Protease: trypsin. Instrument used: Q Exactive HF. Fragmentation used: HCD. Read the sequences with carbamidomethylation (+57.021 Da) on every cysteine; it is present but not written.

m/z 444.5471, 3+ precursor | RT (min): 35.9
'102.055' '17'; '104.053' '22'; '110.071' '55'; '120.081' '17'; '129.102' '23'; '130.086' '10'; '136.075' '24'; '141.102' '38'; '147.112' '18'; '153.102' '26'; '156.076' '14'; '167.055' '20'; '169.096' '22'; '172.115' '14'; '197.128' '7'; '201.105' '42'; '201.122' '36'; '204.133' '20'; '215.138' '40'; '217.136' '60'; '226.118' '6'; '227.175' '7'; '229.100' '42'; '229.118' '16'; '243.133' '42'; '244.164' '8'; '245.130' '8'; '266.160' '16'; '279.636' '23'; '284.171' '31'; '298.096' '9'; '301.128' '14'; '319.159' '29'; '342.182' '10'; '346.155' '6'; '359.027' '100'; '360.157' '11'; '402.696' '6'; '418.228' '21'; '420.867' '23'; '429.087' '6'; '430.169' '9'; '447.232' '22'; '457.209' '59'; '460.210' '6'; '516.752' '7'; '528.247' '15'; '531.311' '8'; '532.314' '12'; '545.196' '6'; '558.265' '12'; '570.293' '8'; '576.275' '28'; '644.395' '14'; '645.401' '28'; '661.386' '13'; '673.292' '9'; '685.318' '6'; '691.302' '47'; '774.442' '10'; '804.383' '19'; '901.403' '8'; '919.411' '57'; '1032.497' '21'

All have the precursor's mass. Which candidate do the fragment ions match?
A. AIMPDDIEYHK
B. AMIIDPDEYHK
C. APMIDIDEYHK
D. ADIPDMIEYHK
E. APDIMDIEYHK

Select C (APMIDIDEYHK).

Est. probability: 99%
Fragment ions:
m/z 147.112: y1
m/z 284.171: y2
m/z 447.232: y3
m/z 576.275: y4
m/z 691.302: y5
m/z 346.155: y5 2+
m/z 804.383: y6
m/z 402.696: y6 2+
m/z 919.411: y7
m/z 460.210: y7 2+
m/z 1032.497: y8
m/z 516.752: y8 2+
m/z 420.867: y10 3+
m/z 169.096: b2
m/z 528.247: b5
m/z 129.102: y1-H2O
m/z 130.086: y1-NH3
m/z 266.160: y2-H2O
m/z 558.265: y4-H2O
m/z 279.636: y4-H2O 2+
m/z 673.292: y5-H2O
m/z 901.403: y7-H2O
m/z 141.102: a2
m/z 342.182: PMI internal
m/z 360.157: MID internal
m/z 430.169: EYH internal
m/z 457.209: PMID internal
m/z 545.196: DEYH internal
m/z 570.293: PMIDI internal
m/z 685.318: PMIDID internal
m/z 102.055: Imm-E
m/z 104.053: Imm-M
m/z 110.071: Imm-H
m/z 136.075: Imm-Y